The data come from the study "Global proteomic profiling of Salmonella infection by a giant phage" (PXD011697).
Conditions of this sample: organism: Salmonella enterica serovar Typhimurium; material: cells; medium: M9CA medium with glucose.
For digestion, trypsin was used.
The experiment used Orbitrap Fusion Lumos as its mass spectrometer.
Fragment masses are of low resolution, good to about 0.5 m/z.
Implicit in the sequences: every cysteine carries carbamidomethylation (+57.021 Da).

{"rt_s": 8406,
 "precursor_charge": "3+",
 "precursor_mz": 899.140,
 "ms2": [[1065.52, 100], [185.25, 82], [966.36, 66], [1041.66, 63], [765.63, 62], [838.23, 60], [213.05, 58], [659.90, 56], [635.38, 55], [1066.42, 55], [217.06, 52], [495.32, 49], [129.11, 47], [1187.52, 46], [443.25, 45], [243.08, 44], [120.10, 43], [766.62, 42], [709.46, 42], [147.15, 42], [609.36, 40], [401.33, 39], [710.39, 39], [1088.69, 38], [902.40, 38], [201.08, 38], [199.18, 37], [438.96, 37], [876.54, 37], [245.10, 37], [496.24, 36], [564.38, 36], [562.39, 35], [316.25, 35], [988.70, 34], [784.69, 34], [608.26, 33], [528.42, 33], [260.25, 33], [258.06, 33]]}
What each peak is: 147.15 -> y1, 495.32 -> y4, 608.26 -> y5, 709.46 -> y6, 838.23 -> y7, 966.36 -> y8, 1065.52 -> y9, 213.05 -> b2, 1088.69 -> b11, 1187.52 -> b12, 129.11 -> y1-H2O, 185.25 -> a2, 1066.42 -> y9 iso1
Candidates, best first:
  VLPITIHGDAAVTGQGVVQETLNM[+15.9949]SK picked at isotope +1 80%
  VLPITIHGDAAVTGQ[+0.9840]GVVQETLNM[+15.9949]SK 5%